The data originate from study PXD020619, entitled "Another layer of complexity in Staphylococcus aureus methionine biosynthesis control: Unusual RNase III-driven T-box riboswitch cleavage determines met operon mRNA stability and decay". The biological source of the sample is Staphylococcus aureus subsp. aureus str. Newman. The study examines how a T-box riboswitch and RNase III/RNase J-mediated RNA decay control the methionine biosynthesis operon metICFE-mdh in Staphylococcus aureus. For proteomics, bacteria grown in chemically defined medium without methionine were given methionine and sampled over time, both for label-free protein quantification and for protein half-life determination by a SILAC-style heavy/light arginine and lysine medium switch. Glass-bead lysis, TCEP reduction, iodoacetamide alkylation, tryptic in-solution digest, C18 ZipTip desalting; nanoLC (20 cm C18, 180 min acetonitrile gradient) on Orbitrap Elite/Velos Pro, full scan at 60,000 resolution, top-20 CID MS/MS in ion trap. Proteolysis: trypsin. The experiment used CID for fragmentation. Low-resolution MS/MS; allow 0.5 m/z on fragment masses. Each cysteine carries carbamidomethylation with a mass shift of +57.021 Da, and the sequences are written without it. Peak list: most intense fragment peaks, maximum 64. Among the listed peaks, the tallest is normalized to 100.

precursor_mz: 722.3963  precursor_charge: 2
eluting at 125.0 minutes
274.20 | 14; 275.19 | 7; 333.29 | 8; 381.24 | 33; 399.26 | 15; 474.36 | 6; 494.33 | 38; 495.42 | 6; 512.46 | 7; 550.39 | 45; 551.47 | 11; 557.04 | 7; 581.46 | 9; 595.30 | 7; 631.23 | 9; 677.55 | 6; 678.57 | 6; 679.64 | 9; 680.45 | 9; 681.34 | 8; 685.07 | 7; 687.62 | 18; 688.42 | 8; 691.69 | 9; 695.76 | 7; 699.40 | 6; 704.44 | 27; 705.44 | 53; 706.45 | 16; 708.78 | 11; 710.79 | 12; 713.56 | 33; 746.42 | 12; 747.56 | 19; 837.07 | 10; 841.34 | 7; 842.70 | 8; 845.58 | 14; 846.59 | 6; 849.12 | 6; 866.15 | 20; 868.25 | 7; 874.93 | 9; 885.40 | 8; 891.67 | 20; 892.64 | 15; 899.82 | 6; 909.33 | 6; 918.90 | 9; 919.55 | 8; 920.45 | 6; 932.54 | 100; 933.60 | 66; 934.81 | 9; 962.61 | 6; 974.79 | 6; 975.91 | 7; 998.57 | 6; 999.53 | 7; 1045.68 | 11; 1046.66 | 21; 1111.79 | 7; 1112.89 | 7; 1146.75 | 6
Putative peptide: (+26)-TGLTISVDNAIWK, likely
Identified fragments:
mz,ion
333.29,y2
381.24,b4-H2O
399.26,b4
494.33,b5-H2O
495.42,b5-H2O M+1
512.46,b5
581.46,b6-H2O
713.56,parent-H2O²⁺
746.42,y6
845.58,y7
846.59,y7 M+1
932.54,y8
933.60,y8 M+1
998.57,b10
1045.68,y9
1111.79,b11
1146.75,y10